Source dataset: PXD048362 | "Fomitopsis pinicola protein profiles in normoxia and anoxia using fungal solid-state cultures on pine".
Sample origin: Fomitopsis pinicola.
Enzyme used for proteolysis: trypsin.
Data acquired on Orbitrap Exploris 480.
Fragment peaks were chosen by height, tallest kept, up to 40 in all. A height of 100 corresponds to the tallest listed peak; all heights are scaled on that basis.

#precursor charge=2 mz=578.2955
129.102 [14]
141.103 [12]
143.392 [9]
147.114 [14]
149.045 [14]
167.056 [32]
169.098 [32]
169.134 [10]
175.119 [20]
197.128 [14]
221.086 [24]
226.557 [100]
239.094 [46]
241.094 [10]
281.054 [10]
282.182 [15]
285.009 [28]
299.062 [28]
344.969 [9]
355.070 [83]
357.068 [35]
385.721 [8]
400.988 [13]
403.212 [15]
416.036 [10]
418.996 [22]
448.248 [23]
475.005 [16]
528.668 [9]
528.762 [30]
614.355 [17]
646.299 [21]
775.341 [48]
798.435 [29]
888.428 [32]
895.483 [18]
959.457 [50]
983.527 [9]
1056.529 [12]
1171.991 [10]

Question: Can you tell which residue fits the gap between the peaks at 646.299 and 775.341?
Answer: Here the gap is 129.042, a match for glutamate (E) with its residue mass of 129.043.

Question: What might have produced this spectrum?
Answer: VPAIENEPMR, probability 0.99

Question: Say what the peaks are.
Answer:
169.13: a2+
175.12: y1+
197.13: b2+
282.18: internal-PAI
403.21: y3+
528.76: y9++
646.30: y5+
775.34: y6+
888.43: y7+
959.46: y8+
1056.53: y9+